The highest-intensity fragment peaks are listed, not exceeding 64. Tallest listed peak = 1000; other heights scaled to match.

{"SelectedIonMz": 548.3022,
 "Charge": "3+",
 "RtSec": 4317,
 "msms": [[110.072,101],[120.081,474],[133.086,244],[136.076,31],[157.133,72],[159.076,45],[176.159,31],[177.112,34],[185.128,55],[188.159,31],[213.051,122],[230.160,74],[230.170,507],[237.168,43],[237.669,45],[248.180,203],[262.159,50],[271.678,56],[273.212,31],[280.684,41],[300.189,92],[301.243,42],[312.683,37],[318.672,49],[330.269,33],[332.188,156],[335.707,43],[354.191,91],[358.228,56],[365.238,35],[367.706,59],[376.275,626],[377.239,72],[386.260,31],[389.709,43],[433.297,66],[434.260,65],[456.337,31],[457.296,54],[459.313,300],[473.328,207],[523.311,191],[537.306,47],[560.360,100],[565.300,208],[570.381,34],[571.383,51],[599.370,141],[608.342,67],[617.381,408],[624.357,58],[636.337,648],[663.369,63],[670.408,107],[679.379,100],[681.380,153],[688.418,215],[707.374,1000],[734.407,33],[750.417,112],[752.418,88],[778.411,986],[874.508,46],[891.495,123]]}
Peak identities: {"376.275": "y1", "523.311": "y2", "262.159": "y2^2", "624.357": "y3", "312.683": "y3^2", "681.380": "y4", "752.418": "y5", "377.239": "b1", "434.260": "b2", "565.300": "b3", "636.337": "b4", "707.374": "b5", "778.411": "b6", "891.495": "b7", "459.313": "y2-CH4SO", "230.160": "y2-CH4SO^2", "560.360": "y3-CH4SO", "280.684": "y3-CH4SO^2", "617.381": "y4-CH4SO", "663.369": "y4-H2O", "332.188": "y4-H2O^2", "688.418": "y5-CH4SO", "734.407": "y5-H2O", "367.706": "y5-H2O^2", "537.306": "a3", "608.342": "a4", "679.379": "a5", "750.417": "a6", "157.133": "AL-CO internal", "159.076": "GT internal", "185.128": "AL internal", "120.081": "immonium F", "230.170": "tag ion"}
Interpretation: [+229.1629]-FGMAAALAGTM[+15.9949]K[+229.1629]
How sure: 99%
Alternative assignments: none in contention
Share of listed intensity explained: 76%; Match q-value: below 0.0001; From protein: Very long-chain specific acyl-CoA dehydrogenase, mitochondrial (ACADVL, A0A3Q2H2J1); Protein positions: 342-353; Measured neutral mass: 1641.885 Da; Order not shown by the fragments: none

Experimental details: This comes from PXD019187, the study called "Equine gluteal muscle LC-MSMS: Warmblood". This one is from Equus caballus. Peptides were produced with trypsin as the protease. The spectra were recorded on Q Exactive HF.